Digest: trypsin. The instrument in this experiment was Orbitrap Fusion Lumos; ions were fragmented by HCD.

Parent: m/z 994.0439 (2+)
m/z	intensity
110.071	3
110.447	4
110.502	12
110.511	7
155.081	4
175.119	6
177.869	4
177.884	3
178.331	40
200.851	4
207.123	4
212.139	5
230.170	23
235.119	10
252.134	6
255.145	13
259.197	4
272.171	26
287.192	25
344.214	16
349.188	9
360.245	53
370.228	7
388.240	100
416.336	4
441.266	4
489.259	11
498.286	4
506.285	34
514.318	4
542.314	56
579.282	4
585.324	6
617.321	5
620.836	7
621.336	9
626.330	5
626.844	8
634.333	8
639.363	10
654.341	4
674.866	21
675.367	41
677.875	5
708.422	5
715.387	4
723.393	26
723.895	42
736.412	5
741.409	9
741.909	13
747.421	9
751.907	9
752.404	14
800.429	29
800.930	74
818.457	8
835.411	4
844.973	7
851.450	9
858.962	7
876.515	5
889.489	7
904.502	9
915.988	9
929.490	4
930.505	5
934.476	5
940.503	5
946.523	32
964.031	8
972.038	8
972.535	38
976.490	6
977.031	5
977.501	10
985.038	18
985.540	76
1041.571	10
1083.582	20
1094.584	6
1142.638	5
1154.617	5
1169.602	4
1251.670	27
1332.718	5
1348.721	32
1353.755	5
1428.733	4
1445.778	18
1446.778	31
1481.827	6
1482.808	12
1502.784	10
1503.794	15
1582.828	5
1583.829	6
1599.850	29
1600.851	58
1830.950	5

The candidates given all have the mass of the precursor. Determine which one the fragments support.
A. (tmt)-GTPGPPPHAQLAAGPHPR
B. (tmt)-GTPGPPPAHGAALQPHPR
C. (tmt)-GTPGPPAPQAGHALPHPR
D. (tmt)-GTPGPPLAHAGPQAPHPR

B
Ion types: b and y; matched: 27 for A, 32 for B, 22 for C and 21 for D.

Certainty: confident, 99%
Peaks accounted for:
imm(H): 110.071
int PG: 155.081
y1: 175.119
int PH-CO: 207.123
intact tag: 230.170
int PH: 235.119
int PGP: 252.134
y2-NH3: 255.145
a1: 259.197
y2: 272.171
b1: 287.192
int PGPP: 349.188
a2: 360.245
b2-H2O: 370.228
b2: 388.240
y4-NH3: 489.259
y4: 506.285
a4: 514.318
b4: 542.314
b11²⁺: 585.324
y5-NH3: 617.321
b12²⁺: 620.836
b12²⁺ 13C: 621.336
y12²⁺: 626.330
y5: 634.333
b5: 639.363
y13²⁺: 674.866
a6: 708.422
y14²⁺: 723.393
y14²⁺ 13C: 723.895
b6: 736.412
b14²⁺: 741.409
b14²⁺ 13C: 741.909
y6: 747.421
y15²⁺: 751.907
y15²⁺ 13C: 752.404
y16²⁺: 800.429
y7: 818.457
a8: 876.515
y8: 889.489
b8: 904.502
y9-NH3: 929.490
y9: 946.523
precursor-H2O²⁺: 985.038
precursor-NH3²⁺: 985.540
b9: 1041.571
y10: 1083.582
y11: 1154.617
y12: 1251.670
y13: 1348.721
b13: 1353.755
y14-NH3: 1428.733
y14: 1445.778
y14 13C: 1446.778
b14: 1481.827
y15: 1502.784
y15 13C: 1503.794
y16-NH3: 1582.828
y16-NH3 13C: 1583.829
y16: 1599.850